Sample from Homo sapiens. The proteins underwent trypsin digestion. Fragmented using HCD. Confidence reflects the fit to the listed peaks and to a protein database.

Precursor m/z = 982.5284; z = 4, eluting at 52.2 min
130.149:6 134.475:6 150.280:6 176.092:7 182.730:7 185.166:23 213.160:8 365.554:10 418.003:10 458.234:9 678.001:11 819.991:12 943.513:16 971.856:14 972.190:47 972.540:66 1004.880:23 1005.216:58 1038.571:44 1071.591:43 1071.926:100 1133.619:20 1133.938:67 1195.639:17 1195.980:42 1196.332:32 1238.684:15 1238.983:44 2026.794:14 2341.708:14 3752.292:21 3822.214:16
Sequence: VLEDAWTVVSLDNQRSAQFEHTVLITSRGAQILTK isolated at M+1
How sure: very low, 35%
Could also be: VLEDAWTVVSLDNQRSAQFEHTVLITSRGAQ[Deamidated]ILTK (very low, 15%)
The extra dalton could be deamidation or an isotope peak.
Precursor neutral mass: 3926.084 Da (M+1 peak)
Fragment ions under the best match: 971.86: y26 3+ | 1004.88: y27 3+ | 1071.59: y29 3+ | 1133.62: y30 3+ | 1195.64: y32 3+ | 213.16: b2 | 185.17: a2 | 972.19: y26 3+ isotope | 1005.22: y27 3+ isotope | 1071.93: y29 3+ isotope | 1195.98: y32 3+ isotope